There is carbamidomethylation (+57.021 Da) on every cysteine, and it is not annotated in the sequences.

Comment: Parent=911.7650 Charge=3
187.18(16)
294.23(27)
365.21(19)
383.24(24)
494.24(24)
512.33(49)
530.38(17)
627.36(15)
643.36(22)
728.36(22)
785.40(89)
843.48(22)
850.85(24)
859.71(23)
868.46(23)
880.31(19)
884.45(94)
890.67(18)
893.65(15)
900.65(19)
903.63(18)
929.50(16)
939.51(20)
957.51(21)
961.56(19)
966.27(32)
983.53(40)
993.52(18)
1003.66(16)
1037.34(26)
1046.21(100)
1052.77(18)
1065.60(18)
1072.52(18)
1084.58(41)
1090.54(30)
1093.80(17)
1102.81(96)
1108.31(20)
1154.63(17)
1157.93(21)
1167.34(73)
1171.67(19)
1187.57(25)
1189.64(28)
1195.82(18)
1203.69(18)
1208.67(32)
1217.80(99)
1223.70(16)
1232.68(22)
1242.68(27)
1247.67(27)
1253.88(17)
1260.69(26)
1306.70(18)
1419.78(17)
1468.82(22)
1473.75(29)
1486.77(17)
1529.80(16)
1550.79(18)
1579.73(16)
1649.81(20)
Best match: EGITEICTERAPEYTVVGTDSMFK [99%]
Calculated monoisotopic mass: 2732.2673 Da | Precursor mass error: +2.1 ppm | Backbone bonds with an ion: 18 of 23 | Neutral mass: 2732.273 Da | Residues whose order the peaks leave open: E1-G2, T8-E9, P12-E13, S21-M22, F23-K24
Fragment matches: {"294.23": "y(2)+", "512.33": "y(4)+", "627.36": "y(5)+", "728.36": "y(6)+", "785.40": "y(7)+", "884.45": "y(8)+", "983.53": "y(9)+", "1084.58": "y(10)+", "1247.67": "y(11)+", "1473.75": "y(13)+", "850.85": "y(15)++", "966.27": "y(17)++", "1046.21": "y(18)++", "1102.81": "y(19)++", "1167.34": "y(20)++", "1217.80": "y(21)++", "187.18": "b(2)+", "530.38": "b(5)+", "643.36": "b(6)+", "1189.64": "b(10)+", "1260.69": "b(11)+", "1486.77": "b(13)+", "1649.81": "b(14)+", "1003.66": "b(18)++", "494.24": "y(4)-H2O+", "1093.80": "y(19)-H2O++", "1208.67": "y(21)-H2O++", "383.24": "b(4)-H2O+", "1171.67": "b(10)-H2O+", "1242.68": "b(11)-H2O+", "1232.68": "a(11)+"}

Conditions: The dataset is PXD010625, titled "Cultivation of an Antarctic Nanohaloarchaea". Recorded for this sample: run type: fraction series; organism: Candidatus Nanohaloarchaeum antarcticus with Halorubrum lacusprofundi (enrichment co-culture); material: cells (whole cell protein extract); extract: SDS-PAGE gel slice, in-gel trypsin digest; fraction: gel slice below 52 kDa. Protein cleavage by trypsin. Spectra were acquired on Orbitrap Fusion Lumos. Fragment m/z values are accurate only to about 0.5.